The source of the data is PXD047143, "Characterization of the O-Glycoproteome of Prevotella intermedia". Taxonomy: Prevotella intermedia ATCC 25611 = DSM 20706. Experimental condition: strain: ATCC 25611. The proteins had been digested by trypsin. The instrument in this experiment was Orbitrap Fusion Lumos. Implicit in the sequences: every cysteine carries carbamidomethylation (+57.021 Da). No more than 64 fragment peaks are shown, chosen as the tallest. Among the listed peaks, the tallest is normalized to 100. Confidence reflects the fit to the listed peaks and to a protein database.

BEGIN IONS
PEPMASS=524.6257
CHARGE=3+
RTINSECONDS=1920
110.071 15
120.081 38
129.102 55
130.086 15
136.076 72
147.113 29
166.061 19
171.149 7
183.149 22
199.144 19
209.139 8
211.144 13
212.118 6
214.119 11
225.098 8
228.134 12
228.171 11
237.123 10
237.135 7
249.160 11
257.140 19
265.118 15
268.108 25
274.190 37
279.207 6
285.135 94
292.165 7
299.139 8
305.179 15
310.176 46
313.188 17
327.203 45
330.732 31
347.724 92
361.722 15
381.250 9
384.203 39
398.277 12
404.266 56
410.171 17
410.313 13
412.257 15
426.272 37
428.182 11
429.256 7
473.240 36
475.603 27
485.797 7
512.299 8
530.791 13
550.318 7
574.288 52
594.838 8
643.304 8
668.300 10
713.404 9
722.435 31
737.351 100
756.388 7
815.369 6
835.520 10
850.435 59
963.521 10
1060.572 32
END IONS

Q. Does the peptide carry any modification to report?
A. No, none to report.

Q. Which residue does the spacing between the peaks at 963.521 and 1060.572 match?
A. Observed difference: 97.051. Matching residue: proline (P). Residue mass: 97.053.

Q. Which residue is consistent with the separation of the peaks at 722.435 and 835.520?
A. Gap 113.085: leucine or isoleucine (L/I), residue mass 113.084.

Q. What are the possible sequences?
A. FHVKPIIYTYYK
ID confidence: secure, 99%

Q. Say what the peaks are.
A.
immonium H	110.071
immonium F	120.081
y1-H2O	129.102
y1-NH3	130.086
immonium Y	136.076
y1	147.113
int. PI-CO	183.149
int. HV-CO	209.139
int. PI	211.144
int. VK	228.171
y3++	237.123
int. HV	237.135
a2	257.140
int. YT	265.118
b2	285.135
y2-H2O	292.165
b5++	305.179
y2	310.176
b6++	361.722
b3	384.203
int. YTY-H2O	410.171
int. YTY	428.182
y3	473.240
y11+++	475.603
b4	512.299
y8++	530.791
b9++	550.318
y4	574.288
y9++	594.838
b6	722.435
y5	737.351
b7	835.520
y6	850.435
y7	963.521
y8	1060.572